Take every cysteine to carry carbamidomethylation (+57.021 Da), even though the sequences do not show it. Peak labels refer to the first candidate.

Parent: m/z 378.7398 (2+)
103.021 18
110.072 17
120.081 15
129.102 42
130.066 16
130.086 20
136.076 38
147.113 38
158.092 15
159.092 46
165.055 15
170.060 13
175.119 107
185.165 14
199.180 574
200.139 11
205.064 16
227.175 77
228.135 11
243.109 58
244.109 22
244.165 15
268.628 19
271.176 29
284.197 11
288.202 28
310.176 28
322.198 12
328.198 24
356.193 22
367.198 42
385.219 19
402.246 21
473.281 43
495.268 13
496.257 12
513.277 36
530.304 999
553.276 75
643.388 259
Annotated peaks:
  530.304 y5
  199.180 a2
  643.388 y6
  175.119 y1
  227.175 b2
  243.109 int GAN
  473.281 y4
  513.277 y5-NH3
  271.176 y2-NH3
  288.202 y2
  356.193 int LGAN
  402.246 y3
  385.219 y3-NH3
  158.092 y1-NH3
  322.198 y6²⁺
  200.139 int NI-CO
  228.135 int NI
  284.197 b3
Candidate peptides: {"LLGANIR": "confident, 99%"}
Modifications: none; Chemical formula: C33H61N11O9; Theoretical neutral mass: 755.4654 Da; Precursor mass error: -0.4 ppm; Cleavages seen: 6 of 6; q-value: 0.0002; Residues whose order the peaks leave open: none

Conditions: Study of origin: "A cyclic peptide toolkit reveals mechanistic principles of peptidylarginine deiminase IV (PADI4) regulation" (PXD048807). The specimen is from Mus musculus. The sample: strain: E14 mouse embryonic stem cells; material: cell lysate; genotype: stable expression of human PADI4; extract: cyclic peptide pull-down. enzyme=trypsin. Acquired on Q Exactive with HCD.